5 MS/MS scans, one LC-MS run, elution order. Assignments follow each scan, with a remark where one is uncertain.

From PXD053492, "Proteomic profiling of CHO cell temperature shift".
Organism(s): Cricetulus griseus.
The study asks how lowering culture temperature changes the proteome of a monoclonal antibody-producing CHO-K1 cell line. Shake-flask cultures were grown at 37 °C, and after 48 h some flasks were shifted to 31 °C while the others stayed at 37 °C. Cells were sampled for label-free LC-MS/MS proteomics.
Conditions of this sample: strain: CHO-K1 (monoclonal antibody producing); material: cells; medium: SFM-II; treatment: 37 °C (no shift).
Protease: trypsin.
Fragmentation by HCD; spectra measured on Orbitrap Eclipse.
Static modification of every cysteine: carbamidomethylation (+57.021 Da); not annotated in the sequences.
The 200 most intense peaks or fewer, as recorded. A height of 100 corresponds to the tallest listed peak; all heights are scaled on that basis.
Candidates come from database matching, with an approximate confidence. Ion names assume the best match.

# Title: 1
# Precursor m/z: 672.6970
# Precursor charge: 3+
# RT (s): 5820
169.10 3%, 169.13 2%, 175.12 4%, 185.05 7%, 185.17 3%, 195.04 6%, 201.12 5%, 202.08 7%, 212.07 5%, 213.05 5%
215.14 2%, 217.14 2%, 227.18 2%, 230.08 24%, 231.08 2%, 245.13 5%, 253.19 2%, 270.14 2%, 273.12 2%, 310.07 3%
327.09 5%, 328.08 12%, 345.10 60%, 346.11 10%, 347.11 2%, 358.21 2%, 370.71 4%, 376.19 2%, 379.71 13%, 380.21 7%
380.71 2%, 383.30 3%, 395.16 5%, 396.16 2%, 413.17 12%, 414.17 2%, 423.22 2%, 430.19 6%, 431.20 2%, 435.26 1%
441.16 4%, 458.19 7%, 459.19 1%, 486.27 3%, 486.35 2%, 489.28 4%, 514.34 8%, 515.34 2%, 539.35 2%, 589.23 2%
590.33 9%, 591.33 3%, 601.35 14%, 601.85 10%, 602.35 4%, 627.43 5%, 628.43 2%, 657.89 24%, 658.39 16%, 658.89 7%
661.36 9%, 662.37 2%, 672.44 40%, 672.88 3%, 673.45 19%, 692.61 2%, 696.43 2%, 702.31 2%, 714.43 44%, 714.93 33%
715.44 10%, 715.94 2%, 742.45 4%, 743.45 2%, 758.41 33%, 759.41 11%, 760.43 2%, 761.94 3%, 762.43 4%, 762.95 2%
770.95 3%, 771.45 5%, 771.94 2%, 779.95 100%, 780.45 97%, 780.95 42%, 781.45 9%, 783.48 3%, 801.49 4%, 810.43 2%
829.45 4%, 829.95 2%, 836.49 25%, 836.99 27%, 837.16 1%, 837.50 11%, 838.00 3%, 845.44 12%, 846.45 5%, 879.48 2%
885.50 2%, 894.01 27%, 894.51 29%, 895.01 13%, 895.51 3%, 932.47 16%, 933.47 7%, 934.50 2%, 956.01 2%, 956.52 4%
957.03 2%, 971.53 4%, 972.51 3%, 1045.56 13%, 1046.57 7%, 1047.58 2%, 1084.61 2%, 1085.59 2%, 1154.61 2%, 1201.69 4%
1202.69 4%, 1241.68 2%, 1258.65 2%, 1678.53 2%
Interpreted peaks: 175.12 y1 +R | 376.19 y3 +NS | 489.28 y4 +L | 590.33 y5 +T | 1201.69 y11 | 601.35 y11++ | 657.89 y12++ +I | 714.43 y13++ +L | 779.95 y14++ +M | 836.49 y15++ +I | 894.01 y16++ +D | 230.08 b2 +DN | 345.10 b3 +D | 458.19 b4 +I | 589.23 b5 +M | 702.31 b6 +L | 770.95 y14-H2O++ | 885.50 y16-NH3++ | 212.07 b2-H2O | 213.05 b2-NH3 | 327.09 b3-H2O | 328.08 b3-NH3 | 441.16 b4-NH3 | 202.08 a2 | 430.19 a4 | 201.12 int(VT) | 215.14 int(TL) | 217.14 int(IM-CO) | 227.18 int(LI) | 245.13 int(IM) | 358.21 int(IML) | 231.08 b2 isotope | 346.11 b3 isotope | 347.11 b3 2nd isotope | 459.19 b4 isotope | 591.33 y5 isotope | 601.85 y11++ isotope | 602.35 y11++ 2nd isotope | 658.39 y12++ isotope | 658.89 y12++ 2nd isotope | 714.93 y13++ isotope | 715.44 y13++ 2nd isotope | 715.94 y13++ 3rd isotope | 771.45 y14-H2O++ isotope | 780.45 y14++ isotope | 780.95 y14++ 2nd isotope | 781.45 y14++ 3rd isotope | 836.99 y15++ isotope | 837.50 y15++ 2nd isotope | 838.00 y15++ 3rd isotope | 894.51 y16++ isotope | 895.01 y16++ 2nd isotope | 895.51 y16++ 3rd isotope | 1202.69 y11 isotope
Sequence: DNDIMLIKLASP(ox)VTLNSR (confidence 95%)
Monoisotopic mass: 2015.0721 Da
Matched intensity: 68%

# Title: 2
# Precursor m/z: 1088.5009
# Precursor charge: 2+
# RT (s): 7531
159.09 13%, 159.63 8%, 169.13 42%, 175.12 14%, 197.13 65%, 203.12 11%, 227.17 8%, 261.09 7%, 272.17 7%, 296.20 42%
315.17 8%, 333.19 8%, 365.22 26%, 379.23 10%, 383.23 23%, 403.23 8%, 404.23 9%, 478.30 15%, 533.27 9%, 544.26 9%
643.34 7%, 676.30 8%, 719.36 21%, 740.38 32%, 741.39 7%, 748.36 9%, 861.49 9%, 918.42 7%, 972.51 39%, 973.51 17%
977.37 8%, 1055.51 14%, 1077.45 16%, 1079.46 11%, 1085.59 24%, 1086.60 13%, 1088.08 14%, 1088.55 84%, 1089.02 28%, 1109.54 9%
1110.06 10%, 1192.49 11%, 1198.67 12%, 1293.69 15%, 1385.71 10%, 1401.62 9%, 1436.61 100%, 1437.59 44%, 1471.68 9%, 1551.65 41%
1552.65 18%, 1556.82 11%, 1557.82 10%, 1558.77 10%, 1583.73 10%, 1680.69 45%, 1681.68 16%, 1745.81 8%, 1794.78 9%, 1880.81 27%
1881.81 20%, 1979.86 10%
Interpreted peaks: 333.19 y2 +WK | 404.23 y3 +A | 533.27 y4 +E | 719.36 y5 +W | 1077.45 y8 +QDD | 1192.49 y9 +D | 1436.61 y11 +PF | 1551.65 y12 +D | 1680.69 y13 +E | 1880.81 y15 +SI | 1979.86 y16 +V | 197.13 b2 +PV | 296.20 b3 +V | 383.23 b4 +S | 740.38 b7 +IED | 365.22 b4-H2O | 478.30 b5-H2O | 169.13 a2 | 159.09 Imm-W | 741.39 b7 isotope | 1552.65 y12 isotope | 1681.68 y13 isotope | 1881.81 y15 isotope
Sequence: PVVSIEDPFDQDDWEAWK (confidence 99%)
Monoisotopic mass: 2174.9797 Da
Matched intensity: 53%

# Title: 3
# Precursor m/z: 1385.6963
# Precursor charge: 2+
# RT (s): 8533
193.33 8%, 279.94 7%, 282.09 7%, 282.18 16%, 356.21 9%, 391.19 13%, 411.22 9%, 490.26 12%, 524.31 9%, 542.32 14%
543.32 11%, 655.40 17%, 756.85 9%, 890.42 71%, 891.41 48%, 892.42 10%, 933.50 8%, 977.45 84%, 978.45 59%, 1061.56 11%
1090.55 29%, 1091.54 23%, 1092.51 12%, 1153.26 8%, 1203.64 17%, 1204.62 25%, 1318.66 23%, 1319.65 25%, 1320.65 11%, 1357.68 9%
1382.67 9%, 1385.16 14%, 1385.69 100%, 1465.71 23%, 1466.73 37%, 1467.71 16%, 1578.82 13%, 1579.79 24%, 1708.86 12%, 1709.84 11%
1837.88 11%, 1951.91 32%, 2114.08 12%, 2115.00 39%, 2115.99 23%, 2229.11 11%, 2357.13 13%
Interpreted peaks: 391.19 y3 +SER | 490.26 y4 +V | 890.42 y8 | 977.45 y9 +S | 1090.55 y10 +L | 1203.64 y11 +L | 1318.66 y12 +D | 1465.71 y13 +F | 1578.82 y14 +L | 1951.91 y17 +N(deam)EE | 2115.00 y18 +Y | 2357.13 y20 +EI | 542.32 b5 | 655.40 b6 +I | 933.50 b8 +YN(deam) | 282.18 b3-H2O | 524.31 b5-H2O | 543.32 b5 isotope | 978.45 y9 isotope | 1319.65 y12 isotope | 1320.65 y12 2nd isotope | 1466.73 y13 isotope | 2115.99 y18 isotope
Sequence: VSLLEIYN(deam)EELFDLLSPSTDVSER selected as M+1 (confidence 90%)
Monoisotopic mass: 2768.3644 Da
Matched intensity: 59%

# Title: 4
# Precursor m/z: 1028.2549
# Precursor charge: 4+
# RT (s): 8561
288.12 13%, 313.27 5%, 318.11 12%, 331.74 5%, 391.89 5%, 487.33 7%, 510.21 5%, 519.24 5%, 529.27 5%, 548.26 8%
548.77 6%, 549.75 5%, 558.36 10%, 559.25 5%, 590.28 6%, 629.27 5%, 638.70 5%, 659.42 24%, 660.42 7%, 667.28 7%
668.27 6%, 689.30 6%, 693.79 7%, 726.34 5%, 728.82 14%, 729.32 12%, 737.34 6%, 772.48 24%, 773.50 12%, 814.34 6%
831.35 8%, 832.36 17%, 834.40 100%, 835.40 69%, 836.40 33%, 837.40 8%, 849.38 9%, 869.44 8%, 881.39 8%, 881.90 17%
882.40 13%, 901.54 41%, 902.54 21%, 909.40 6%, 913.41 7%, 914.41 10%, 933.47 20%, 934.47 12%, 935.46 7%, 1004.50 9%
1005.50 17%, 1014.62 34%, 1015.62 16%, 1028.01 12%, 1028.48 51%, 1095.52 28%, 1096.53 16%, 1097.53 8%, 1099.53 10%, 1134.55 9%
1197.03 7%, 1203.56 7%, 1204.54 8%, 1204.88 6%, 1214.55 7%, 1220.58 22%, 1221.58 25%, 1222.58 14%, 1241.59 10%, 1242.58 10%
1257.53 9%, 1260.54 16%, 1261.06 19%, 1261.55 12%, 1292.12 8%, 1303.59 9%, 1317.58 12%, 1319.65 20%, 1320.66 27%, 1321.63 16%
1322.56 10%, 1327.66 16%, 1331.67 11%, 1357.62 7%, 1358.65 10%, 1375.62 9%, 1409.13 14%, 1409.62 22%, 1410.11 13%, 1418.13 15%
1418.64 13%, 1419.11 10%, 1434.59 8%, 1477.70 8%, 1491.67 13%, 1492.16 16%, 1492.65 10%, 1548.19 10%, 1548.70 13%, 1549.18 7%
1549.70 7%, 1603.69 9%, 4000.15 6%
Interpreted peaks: 487.33 y4 | 558.36 y5 +A | 659.42 y6 +T | 772.48 y7 +I | 901.54 y8 +E | 1014.62 y9 +I | 1257.53 b11 | 629.27 b11++ | 728.82 b13++ +QA | 1603.69 b14 +F | 1260.54 b21++ | 1418.13 b24++ +LDS | 1491.67 b25++ +F | 1548.19 b26++ +L | 1321.63 b34+++ | 1409.13 b24-H2O++ | 660.42 y6 isotope | 729.32 b13++ isotope | 902.54 y8 isotope | 1015.62 y9 isotope | 1409.62 b24-H2O++ isotope | 1410.11 b24-H2O++ 2nd isotope | 1418.64 b24++ isotope | 1548.70 b26++ isotope
Sequence: DVLGMQHEEM(ox)AQAFEEWNKTELDSFLIEITANILK selected as M+1 (confidence 50%) / DVLGM(ox)QHEEMAQAFEEWNKTELDSFLIEITANILK selected as M+1 (confidence 40%)
The peaks do not settle the modification site.

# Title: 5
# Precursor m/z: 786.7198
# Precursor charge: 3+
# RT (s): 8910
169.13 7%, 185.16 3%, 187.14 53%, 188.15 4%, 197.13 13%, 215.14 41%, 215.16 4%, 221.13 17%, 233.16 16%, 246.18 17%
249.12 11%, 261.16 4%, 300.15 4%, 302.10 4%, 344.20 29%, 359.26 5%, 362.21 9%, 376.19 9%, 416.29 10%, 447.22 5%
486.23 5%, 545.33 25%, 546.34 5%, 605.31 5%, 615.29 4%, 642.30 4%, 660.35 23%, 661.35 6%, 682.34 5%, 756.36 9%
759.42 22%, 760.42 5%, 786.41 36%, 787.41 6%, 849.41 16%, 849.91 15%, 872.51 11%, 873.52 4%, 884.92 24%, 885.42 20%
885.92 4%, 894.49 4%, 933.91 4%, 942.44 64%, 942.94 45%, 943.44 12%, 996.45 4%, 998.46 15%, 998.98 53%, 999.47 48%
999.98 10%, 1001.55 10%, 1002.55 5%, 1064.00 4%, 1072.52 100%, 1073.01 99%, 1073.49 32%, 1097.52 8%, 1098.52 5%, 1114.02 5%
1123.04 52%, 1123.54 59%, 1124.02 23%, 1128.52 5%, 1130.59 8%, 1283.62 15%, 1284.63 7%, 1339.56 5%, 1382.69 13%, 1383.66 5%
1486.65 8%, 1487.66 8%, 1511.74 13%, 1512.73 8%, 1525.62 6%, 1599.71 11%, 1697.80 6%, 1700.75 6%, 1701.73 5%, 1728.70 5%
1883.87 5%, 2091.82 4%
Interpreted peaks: 246.18 y2 +VK | 359.26 y3 +L | 416.29 y4 +G | 545.33 y5 +E | 660.35 y6 +D | 759.42 y7 +V | 872.51 y8 +L | 1001.55 y9 +E | 1283.62 y11 +ME(na) | 642.30 y11++ | 1382.69 y12 +V | 1511.74 y13 +E | 756.36 y13++ | 1697.80 y14 +W | 849.41 y14++ | 884.92 y15++ +A | 1883.87 y16 +D | 942.44 y16++ | 998.98 y17++ +L | 1072.52 y18++ +F | 1123.04 y19++ +T | 215.14 b2 +IT | 362.21 b3 +F | 1486.65 b12 | 1599.71 b13 +L | 933.91 y16-NH3++ | 1064.00 y18-NH3++ | 1114.02 y19-H2O++ | 197.13 b2-H2O | 344.20 b3-H2O | 187.14 a2 | 221.13 int(TF-CO) | 233.16 int(FL-CO) | 249.12 int(TF) | 261.16 int(FL) | 300.15 int(LDA) | 302.10 int(DEG) | 376.19 int(FLD) | 447.22 int(FLDA) | 188.15 a2 isotope | 661.35 y6 isotope | 760.42 y7 isotope | 849.91 y14++ isotope | 873.52 y8 isotope | 885.42 y15++ isotope | 885.92 y15++ 2nd isotope | 942.94 y16++ isotope | 943.44 y16++ 2nd isotope | 1002.55 y9 isotope | 1123.54 y19++ isotope | 1284.63 y11 isotope | 1487.66 b12 isotope
Sequence: ITFLDAWEVMEELVDEGLVK with a sodium ion in place of a proton (+21.982 Da); the site is not settled (confidence 90%)